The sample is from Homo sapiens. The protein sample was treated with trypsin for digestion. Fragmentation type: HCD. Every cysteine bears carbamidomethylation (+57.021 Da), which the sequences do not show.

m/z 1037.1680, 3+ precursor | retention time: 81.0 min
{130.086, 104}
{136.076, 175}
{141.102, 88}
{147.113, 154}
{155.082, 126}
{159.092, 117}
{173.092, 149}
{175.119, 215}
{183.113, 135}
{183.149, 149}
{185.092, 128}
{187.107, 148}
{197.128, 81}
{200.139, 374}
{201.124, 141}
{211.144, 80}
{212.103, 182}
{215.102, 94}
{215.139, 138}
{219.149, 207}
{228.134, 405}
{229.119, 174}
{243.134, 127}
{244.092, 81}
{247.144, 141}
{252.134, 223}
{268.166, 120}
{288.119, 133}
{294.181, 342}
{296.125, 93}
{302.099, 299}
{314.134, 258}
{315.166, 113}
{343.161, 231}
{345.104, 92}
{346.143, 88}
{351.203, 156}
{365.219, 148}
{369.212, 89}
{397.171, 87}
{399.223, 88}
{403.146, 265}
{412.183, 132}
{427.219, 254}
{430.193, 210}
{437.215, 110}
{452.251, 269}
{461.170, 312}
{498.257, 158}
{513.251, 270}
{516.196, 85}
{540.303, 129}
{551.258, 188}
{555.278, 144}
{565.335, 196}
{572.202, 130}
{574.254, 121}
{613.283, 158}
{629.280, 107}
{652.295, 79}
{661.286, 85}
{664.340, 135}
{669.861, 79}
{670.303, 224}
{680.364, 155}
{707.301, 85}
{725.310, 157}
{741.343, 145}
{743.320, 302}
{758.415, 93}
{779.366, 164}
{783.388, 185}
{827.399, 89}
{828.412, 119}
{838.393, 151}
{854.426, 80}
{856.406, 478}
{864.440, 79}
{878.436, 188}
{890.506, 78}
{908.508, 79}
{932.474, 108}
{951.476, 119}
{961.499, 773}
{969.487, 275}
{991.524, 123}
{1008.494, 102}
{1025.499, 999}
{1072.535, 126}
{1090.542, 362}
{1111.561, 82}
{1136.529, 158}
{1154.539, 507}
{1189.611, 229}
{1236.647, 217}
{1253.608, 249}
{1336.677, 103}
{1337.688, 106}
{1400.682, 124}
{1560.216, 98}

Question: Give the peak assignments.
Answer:
mz,ion
147.113,y1
294.181,y2
365.219,y3
183.113,y3^2
452.251,y4
565.335,y5
680.364,y6
827.399,y7
1025.499,y9
513.251,y9^2
1154.539,y10
1253.608,y11
1400.682,y12
228.134,b3
315.166,b4
430.193,b5
743.320,b8
856.406,b9
969.487,b10
1236.647,b13
1337.688,b14
130.086,y1-NH3
961.499,y9-CH4SO
1090.542,y10-CH4SO
1136.529,y10-H2O
1189.611,y11-CH4SO
1336.677,y12-CH4SO
412.183,b5-H2O
725.310,b8-H2O
838.393,b9-H2O
951.476,b10-H2O
1008.494,b11-H2O
200.139,a3
828.412,a9
268.166,internal LGP
288.119,internal TAD
296.125,internal PSE-H2O
302.099,internal ADD
314.134,internal PSE
346.143,internal PTM[Oxidation]
369.212,internal GPLT
403.146,internal TADD
427.219,internal PSEI
461.170,internal PTM[Oxidation]D
498.257,internal PLTAD
540.303,internal PSEIL
574.254,internal PTM[Oxidation]DL
613.283,internal PLTADD
661.286,internal PTM[Oxidation]DLS

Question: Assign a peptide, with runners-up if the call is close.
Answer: AGVSDPSEILGPLTADDAFVEPTM[Oxidation]DLSAFK
ID confidence: 99%